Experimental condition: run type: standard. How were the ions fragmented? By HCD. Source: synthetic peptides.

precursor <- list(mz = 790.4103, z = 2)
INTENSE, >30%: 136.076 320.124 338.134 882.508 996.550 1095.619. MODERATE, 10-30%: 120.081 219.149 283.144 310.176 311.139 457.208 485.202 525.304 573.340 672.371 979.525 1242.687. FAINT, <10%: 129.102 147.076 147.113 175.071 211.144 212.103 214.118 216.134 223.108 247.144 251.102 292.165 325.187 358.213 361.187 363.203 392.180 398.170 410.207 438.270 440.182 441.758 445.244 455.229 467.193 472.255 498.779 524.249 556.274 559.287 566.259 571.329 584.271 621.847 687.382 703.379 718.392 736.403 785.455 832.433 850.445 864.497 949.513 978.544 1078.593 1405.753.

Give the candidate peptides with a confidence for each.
{"SSYFVNPLFSKYK": 0.99}

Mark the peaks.
- 120.081: imm. F
- 129.102: y1-H2O
- 136.076: imm. Y
- 147.076: a2
- 147.113: y1
- 175.071: b2
- 211.144: internal PL
- 212.103: internal NP
- 214.118: internal VN
- 216.134: internal SK
- 219.149: internal FV-CO
- 223.108: internal SY-CO
- 247.144: internal FV
- 251.102: internal SY
- 283.144: internal YF-CO
- 292.165: y2-H2O
- 310.176: y2
- 311.139: internal YF
- 320.124: b3-H2O
- 325.187: internal NPL
- 338.134: b3
- 358.213: internal PLF
- 361.187: internal FVN
- 363.203: internal FSK
- 398.170: internal SYF
- 410.207: internal YFV
- 438.270: y3
- 441.758: y7(2+)
- 445.244: internal PLFS
- 457.208: a4
- 467.193: b4-H2O
- 472.255: internal NPLF
- 485.202: b4
- 498.779: y8(2+)
- 524.249: internal YFVN
- 525.304: y4
- 556.274: a5
- 566.259: b5-H2O
- 573.340: internal PLFSK
- 584.271: b5
- 621.847: y10(2+)
- 672.371: y5
- 703.379: y11(2+)
- 736.403: internal PLFSKY
- 785.455: y6
- 864.497: y7-H2O
- 882.508: y7
- 978.544: y8-H2O
- 979.525: y8-NH3
- 996.550: y8
- 1078.593: y9-NH3
- 1095.619: y9
- 1242.687: y10
- 1405.753: y11

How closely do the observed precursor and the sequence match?
Using the theoretical m/z of 790.4114, one obtains an error of -1.4 ppm.

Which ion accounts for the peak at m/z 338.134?
That's b3 at m/z 338.134, in other words the first 3 residues (SSY), charge 1+.

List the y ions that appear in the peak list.
y1, y2, y3, y4, y5, y6, y7, y8, y9, y10 and y11.